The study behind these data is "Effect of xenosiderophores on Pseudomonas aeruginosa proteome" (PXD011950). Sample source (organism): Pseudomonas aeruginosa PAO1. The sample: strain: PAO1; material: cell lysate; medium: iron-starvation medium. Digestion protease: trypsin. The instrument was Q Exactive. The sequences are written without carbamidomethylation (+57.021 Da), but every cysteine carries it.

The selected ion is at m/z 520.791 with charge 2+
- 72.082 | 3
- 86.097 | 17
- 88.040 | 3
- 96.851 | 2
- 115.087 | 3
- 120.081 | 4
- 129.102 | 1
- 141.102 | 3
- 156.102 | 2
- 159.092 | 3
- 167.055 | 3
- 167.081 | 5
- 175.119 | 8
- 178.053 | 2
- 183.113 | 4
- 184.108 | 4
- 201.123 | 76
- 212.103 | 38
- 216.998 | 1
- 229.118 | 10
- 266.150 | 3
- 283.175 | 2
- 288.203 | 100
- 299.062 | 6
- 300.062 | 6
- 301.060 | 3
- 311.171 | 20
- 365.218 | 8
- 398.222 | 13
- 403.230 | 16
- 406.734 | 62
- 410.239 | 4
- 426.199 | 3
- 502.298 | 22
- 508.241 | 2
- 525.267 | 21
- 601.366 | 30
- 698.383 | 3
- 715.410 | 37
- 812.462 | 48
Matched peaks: y1 +R 175.119, y2 +I 288.203, y3 +D 403.230, y4 +V 502.298, y5 +V 601.366, y6 +N 715.410, y7 +P 812.462, y7^2 406.734, b2 +DL 229.118, y6-17 698.383, y7-17^2 398.222, a1 88.040, a2 201.123, internal PN-28 184.108, internal PN 212.103, internal PNV 311.171, internal PNVV 410.239, internal PNVVD 525.267, Imm-V 72.082, Imm-L/I 86.097
Shortlist:
1. DLPNVVDIR, 99%
Mods: none | Protein match: Probable pyridoxal-dependent aminotransferase (PA5313, Q9HTP1) | Protein positions: 365-373 | Protein's organism: Pseudomonas aeruginosa